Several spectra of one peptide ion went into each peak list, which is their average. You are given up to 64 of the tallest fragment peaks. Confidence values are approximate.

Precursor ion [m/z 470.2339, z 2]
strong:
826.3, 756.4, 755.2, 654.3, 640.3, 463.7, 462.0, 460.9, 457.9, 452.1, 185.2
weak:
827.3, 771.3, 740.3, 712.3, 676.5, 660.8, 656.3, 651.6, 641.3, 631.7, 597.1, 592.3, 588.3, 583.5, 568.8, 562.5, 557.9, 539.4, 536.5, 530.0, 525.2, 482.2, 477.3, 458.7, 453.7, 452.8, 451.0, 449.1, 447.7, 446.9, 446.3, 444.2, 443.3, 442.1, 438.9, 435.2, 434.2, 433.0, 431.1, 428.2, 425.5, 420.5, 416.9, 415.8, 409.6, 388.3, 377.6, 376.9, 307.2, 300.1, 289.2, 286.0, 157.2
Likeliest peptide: IADYGLC[+57.0215]K
How sure: 99%
Other contenders: none in contention
Chemical formula: C41H66N10O13S
Theoretical neutral mass: 938.4532 Da
Share of listed intensity explained: 46%
Backbone bonds with an ion: 5 of 7
Protein match: Protein kinase C-like 1 (pck1, P36582)
Identified fragments: y2 307.2, y4 477.3, y5 640.3, y6 755.2, y7 826.3, b2 185.2, b3 300.1, a2 157.2, a4 435.2, precursor-H2O++ 460.9, y5 isotope 641.3, y7 isotope 827.3

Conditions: The sample derives from Schizosaccharomyces pombe. The method of fragmentation was CID. Fragments were measured at unit resolution, so match them within 0.5 m/z.